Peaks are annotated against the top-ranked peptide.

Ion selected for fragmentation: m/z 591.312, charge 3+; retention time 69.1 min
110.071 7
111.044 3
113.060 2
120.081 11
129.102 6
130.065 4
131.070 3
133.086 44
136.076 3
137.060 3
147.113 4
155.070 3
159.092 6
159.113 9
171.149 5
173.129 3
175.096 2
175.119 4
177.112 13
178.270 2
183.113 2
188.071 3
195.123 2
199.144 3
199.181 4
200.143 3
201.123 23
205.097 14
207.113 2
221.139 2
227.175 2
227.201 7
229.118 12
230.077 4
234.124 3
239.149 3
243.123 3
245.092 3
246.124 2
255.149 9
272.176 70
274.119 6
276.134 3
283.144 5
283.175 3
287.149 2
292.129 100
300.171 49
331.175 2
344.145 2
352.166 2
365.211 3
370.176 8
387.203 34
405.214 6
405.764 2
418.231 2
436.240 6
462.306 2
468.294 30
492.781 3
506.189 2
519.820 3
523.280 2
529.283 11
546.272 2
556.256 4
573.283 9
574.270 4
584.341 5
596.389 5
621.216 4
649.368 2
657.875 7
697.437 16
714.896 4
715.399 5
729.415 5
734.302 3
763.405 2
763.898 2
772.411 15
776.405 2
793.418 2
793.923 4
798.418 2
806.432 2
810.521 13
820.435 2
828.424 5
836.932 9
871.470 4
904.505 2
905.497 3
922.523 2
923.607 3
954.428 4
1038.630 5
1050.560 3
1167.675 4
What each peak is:
468.294,y4
201.123,a2
697.437,y6
772.411,y13++
810.521,y7
229.118,b2
120.081,imm(F)
836.932,y14++
657.875,y11++
1038.630,y9
584.341,y10++
715.399,y12++ M+1
596.389,y5
828.424,y14-NH3++
714.896,y12++
1167.675,y10
175.119,y1
519.820,y9++
923.607,y8
734.302,b6
763.898,y13-NH3++
506.189,int EDNF
462.306,y8++
649.368,y11-NH3++
763.405,y13-H2O++
405.764,y7++
344.145,b3
Putative IDs:
* VEDNFEDIITKPPVR - 98%
Molecular formula: C79H126N20O26
Explained intensity: 26%
Cleavages seen: 12 of 14
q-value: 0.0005
Source protein: Cytoplasmic dynein 1 light intermediate chain 1 (Dync1li1, Q8R1Q8)
Location: 345-359
Observed mass: 1770.914 Da
Residues whose order the peaks leave open: P12-V14

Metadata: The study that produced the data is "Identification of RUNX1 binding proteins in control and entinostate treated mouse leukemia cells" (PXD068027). This sample is of Mus musculus origin. Sample conditions: strain: CM+ leukemia cells (Cbfb+/56M, Mx1-Cre+), mixed C57BL/6;129S background; material: leukemia cells, nuclear lysate; health: acute myeloid leukemia; treatment: vehicle (DMSO); time: 24 h; extract: anti-RUNX1 immunoprecipitation. Cleavage enzyme: trypsin. Instrument: Orbitrap Fusion Lumos (fragmentation by HCD).